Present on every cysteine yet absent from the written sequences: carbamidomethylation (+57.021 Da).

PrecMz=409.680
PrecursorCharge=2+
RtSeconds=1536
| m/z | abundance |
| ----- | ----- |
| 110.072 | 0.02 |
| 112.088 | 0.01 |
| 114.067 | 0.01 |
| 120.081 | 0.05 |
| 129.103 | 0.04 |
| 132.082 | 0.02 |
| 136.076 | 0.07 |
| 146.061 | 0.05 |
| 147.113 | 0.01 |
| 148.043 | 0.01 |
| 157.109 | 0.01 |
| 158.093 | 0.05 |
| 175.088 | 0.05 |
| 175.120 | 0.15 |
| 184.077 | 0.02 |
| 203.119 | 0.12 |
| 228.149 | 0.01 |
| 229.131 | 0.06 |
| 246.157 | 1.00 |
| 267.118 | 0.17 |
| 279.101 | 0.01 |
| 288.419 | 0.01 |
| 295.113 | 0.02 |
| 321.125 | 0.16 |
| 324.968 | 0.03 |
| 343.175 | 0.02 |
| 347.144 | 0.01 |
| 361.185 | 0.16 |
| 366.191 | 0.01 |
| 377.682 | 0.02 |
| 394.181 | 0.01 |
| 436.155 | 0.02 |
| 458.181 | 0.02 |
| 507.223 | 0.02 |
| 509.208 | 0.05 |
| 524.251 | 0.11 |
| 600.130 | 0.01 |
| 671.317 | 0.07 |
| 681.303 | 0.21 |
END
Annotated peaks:
* 112.088 = imm(R-NH3)
* 120.081 = imm(F)
* 136.076 = imm(Y)
* 157.109 = y1-H2O
* 158.093 = y1-NH3
* 175.120 = y1
* 228.149 = y2-H2O
* 229.131 = y2-NH3
* 246.157 = y2
* 267.118 = a2
* 279.101 = internal YD
* 295.113 = b2
* 343.175 = y3-H2O
* 361.185 = y3
* 377.682 = parent-CH4SO^2+
* 394.181 = b3-CH4SO
* 458.181 = b3
* 507.223 = y4-NH3
* 509.208 = b4-CH4SO
* 524.251 = y4
* 671.317 = y5
Call: M(ox)FYDAR, secure
Mods: oxidation on M1; Calculated mass: 817.3429 Da; Share of listed intensity explained: 72%; Bond coverage: 5 of 5; From protein: ER membrane protein complex subunit 1 (EMC1, Q8N766); Position in protein: 505-510; Measured neutral mass: 817.345 Da

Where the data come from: In terms of species, the sample is from Homo sapiens. Protein digestion was performed with trypsin. Acquired with HCD fragmentation.